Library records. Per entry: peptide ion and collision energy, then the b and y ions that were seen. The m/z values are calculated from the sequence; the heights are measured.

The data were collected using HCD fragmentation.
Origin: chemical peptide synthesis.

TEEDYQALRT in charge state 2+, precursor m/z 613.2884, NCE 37
231.098/0.710 b2
276.167/0.220 y2
360.140/0.060 b3
389.251/0.150 y3
460.288/0.480 y4
475.167/0.070 b4
588.346/0.460 y5
751.410/0.790 y6
866.437/0.570 y7
995.479/1.000 y8
1106.511/0.060 b9
1124.522/0.080 y9

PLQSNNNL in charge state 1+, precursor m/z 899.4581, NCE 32
211.144/0.380 b2
246.145/0.060 y2
339.203/1.000 b3
360.188/0.070 y3
426.235/0.260 b4
474.231/0.050 y4
540.278/0.140 b5
561.263/0.070 y5
654.321/0.300 b6
689.321/0.110 y6
768.363/0.190 b7
802.405/0.040 y7

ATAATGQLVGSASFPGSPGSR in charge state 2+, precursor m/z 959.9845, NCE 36
173.092/0.100 b2
175.119/0.100 y1
244.129/0.140 b3
315.166/0.090 b4
416.225/0.360 y4
503.257/0.020 y5
560.279/0.020 y6
601.294/0.040 b7
657.331/0.730 y7
714.378/0.070 b8
804.400/0.140 y8
813.446/0.010 b9
891.432/0.240 y9
962.469/0.170 y10
1049.501/0.160 y11
1106.522/1.000 y12
1205.591/0.610 y13
1318.675/0.260 y14
1446.734/0.060 y15
1503.744/0.160 b17
1604.803/0.080 y17

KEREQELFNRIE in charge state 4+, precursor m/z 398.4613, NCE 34
148.060/0.290 y1
261.145/0.080 y2
266.148/0.010 y4++
272.148/0.040 b4++
336.177/0.190 b5++
339.682/0.010 y5++
400.698/0.750 b6++
417.246/0.280 y3
444.234/0.220 b10+++
457.241/0.430 b7++
530.775/0.040 b8++
531.289/1.000 y4
587.796/0.060 b9++
665.847/0.020 b10++
671.347/0.070 b5
678.357/0.200 y5
800.390/0.160 b6
913.474/0.010 b7

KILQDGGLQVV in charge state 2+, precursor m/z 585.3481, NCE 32
118.086/0.169 y1
217.155/0.446 y2
242.186/0.031 b2
328.192/0.031 b6++
345.213/0.077 y3
355.270/0.092 b3
356.703/0.031 b7++
413.245/0.062 b8++
483.329/0.600 b4
526.809/0.046 b10++
598.356/0.092 b5
712.399/0.877 b7
825.483/0.677 b8
953.541/1.000 b9
1052.610/0.077 b10

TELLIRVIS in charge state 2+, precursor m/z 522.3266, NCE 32
106.050/0.050 y1
219.134/0.030 y2
231.098/0.850 b2
344.182/0.220 b3
363.729/0.120 b6++
407.281/0.010 y7++
413.263/0.020 b7++
457.266/0.050 b4
474.303/0.150 y4
587.388/0.500 y5
700.472/0.660 y6
726.451/0.110 b6
813.556/1.000 y7
825.519/0.180 b7
938.603/0.020 b8
942.598/0.050 y8

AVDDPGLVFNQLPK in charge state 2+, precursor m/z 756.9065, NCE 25
147.113/0.020 y1
171.113/0.320 b2
244.166/0.350 y2
286.140/0.120 b3
357.250/0.070 y3
401.167/0.320 b4
485.308/0.030 y4
498.219/0.090 b5
555.241/0.050 b6
556.827/1.000 y10++
599.351/0.110 y5
614.340/0.120 y11++
668.325/0.230 b7
671.854/0.040 y12++
721.388/0.020 y13++
746.420/0.410 y6
767.393/0.140 b8
845.488/0.480 y7
914.462/0.020 b9
958.572/0.080 y8
1015.594/0.190 y9
1112.646/0.840 y10
1156.563/0.040 b11
1227.673/0.110 y11
1269.647/0.110 b12
1342.700/0.280 y12

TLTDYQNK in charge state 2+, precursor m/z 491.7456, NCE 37
147.113/0.150 y1
215.139/0.710 b2
261.156/1.000 y2
316.187/0.030 b3
389.214/0.220 y3
552.278/0.570 y4
667.305/0.230 y5
768.352/0.620 y6
881.436/0.020 y7

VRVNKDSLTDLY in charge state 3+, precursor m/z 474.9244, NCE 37
182.081/1.000 y1
256.177/0.070 b2
295.165/0.020 y2
355.245/0.030 b3
356.709/0.100 b6++
400.225/0.110 b7++
456.767/0.050 b8++
469.288/0.150 b4
507.291/0.030 b9++
564.804/0.200 b10++
597.383/0.100 b5
712.410/0.260 b6
799.442/0.110 b7
912.526/0.040 b8
1128.601/0.070 b10

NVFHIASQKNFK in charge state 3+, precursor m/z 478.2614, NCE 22
147.113/0.070 y1
214.119/0.200 b2
268.663/0.010 y4++
361.187/0.020 b3
376.208/0.020 y6++
408.224/0.010 y3
411.727/0.020 y7++
468.269/0.040 y8++
536.319/0.020 y4
536.799/0.130 y9++
610.333/1.000 y10++
611.330/0.170 b5
659.867/0.060 y11++
751.410/0.010 y6
822.447/0.020 y7
935.531/0.020 y8

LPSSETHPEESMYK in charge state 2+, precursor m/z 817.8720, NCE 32
147.113/0.200 y1
211.144/0.140 b2
298.176/0.050 b3
310.176/0.310 y2
441.217/0.060 y3
510.726/0.050 y8++
514.251/0.080 b5
528.249/0.160 y4
554.251/0.050 b10++
561.250/0.030 y9++
597.767/0.110 b11++
615.298/0.050 b6
657.291/0.150 y5
669.288/0.160 y11++
712.804/0.190 y12++
752.357/0.320 b7
761.330/1.000 y13++
786.334/0.060 y6
883.387/0.960 y7
978.453/0.030 b9
1020.445/0.160 y8
1107.495/0.040 b10
1121.493/0.160 y9
1250.536/0.080 y10
1325.568/0.090 b12
1337.568/0.110 y11
1424.600/0.270 y12
1488.631/0.050 b13
1521.653/0.060 y13

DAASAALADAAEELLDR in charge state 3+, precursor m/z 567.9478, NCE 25
175.119/0.150 y1
187.071/0.840 b2
258.108/0.400 b3
290.146/0.460 y2
345.140/0.110 b4
403.230/0.710 y3
416.178/0.090 b5
487.215/0.310 b6
516.314/0.510 y4
600.299/0.550 b7
645.357/0.980 y5
671.336/0.320 b8
774.399/1.000 y6
786.363/0.390 b9
845.436/0.730 y7
857.400/0.300 b10
916.473/0.360 y8
928.437/0.100 b11
1031.500/0.360 y9
1102.537/0.410 y10

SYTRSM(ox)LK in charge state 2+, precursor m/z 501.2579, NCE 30
147.113/1.000 y1
251.103/0.290 b2
260.197/0.250 y2
371.663/0.110 b6++
376.210/0.050 y6++
407.232/0.040 y3
494.264/0.080 y4
508.251/0.130 b4
595.283/0.100 b5
742.319/0.450 b6
751.413/0.410 y6
855.403/0.380 b7

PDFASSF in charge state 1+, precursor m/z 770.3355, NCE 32
166.086/0.070 y1
213.087/1.000 b2
253.118/0.060 y2
340.150/0.040 y3
360.155/0.980 b3
431.193/0.310 b4
518.225/0.120 b5
558.256/0.020 y5
605.257/0.030 b6